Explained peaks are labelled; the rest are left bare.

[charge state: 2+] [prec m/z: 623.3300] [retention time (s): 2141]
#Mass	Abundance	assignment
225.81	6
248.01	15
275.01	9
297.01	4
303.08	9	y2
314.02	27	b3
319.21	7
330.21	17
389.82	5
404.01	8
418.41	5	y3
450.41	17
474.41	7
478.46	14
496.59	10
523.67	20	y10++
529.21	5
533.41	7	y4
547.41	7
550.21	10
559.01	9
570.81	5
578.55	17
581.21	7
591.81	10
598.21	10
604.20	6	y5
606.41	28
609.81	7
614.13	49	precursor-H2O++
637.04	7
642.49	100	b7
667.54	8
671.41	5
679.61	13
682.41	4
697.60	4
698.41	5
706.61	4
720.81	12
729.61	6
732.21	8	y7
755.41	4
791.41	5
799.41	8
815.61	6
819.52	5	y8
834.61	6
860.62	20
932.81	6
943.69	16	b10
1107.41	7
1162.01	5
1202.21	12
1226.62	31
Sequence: TVIISGAADDKR (confidence 99%)
Mods: none; Theoretical neutral mass: 1244.6725 Da; Mass error: -21.7 ppm; Backbone bonds with an ion: 8 of 11; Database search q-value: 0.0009; Protein: Beta sliding clamp (dnaN, A0A975GKF0); Residues: 141-152; Species: Desulfonema magnum; Order not shown by the fragments: T1-V2, G6-A7, K11-R12

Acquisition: In terms of species, the sample is from Desulfonema magnum str. Montpellier. The sample: material: cells; medium: 4-hydroxybenzoate; extract: whole-cell lysate, in-solution tryptic digest (shotgun). Cleaved with trypsin. Spectrometer: Bruker Daltonics amaZon series. Expect fragment mass errors of up to 0.5 m/z.